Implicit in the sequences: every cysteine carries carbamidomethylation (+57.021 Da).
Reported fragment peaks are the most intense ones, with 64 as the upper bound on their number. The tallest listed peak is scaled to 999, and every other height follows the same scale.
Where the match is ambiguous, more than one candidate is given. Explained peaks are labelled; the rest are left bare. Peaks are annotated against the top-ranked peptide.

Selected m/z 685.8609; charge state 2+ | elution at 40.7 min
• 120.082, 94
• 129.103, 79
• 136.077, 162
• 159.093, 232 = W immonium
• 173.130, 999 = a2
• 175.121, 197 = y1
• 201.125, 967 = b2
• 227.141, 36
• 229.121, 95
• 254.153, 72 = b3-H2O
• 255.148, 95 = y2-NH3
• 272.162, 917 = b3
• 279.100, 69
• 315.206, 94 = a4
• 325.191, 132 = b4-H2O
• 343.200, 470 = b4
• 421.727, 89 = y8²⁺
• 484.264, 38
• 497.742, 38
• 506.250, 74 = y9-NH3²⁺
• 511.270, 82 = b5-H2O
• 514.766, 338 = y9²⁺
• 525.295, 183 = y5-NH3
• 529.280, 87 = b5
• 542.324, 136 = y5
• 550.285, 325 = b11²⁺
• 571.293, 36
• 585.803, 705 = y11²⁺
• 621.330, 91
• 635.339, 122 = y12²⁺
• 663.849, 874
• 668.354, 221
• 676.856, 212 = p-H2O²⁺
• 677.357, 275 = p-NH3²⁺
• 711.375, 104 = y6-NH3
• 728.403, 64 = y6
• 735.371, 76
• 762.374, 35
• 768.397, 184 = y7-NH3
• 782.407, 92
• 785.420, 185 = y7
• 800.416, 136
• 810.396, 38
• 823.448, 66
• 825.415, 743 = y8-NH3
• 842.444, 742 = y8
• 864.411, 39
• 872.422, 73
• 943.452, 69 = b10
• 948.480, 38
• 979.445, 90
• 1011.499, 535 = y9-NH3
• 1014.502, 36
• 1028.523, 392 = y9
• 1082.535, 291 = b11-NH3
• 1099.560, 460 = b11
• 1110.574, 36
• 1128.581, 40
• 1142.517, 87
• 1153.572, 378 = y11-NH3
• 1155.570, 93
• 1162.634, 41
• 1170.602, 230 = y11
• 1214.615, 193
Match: TVAAWGGWGGRPR
How sure: 0.99
Molecular formula: C62H91N21O15
Protein match: Short transient receptor potential channel 4-associated protein (TRPC4AP, Q8TEL6)
Residues: 21-33
Organism: Homo sapiens
Neutral mass: 1369.707 Da

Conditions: Origin (species): Homo sapiens. The fragmentation method was HCD.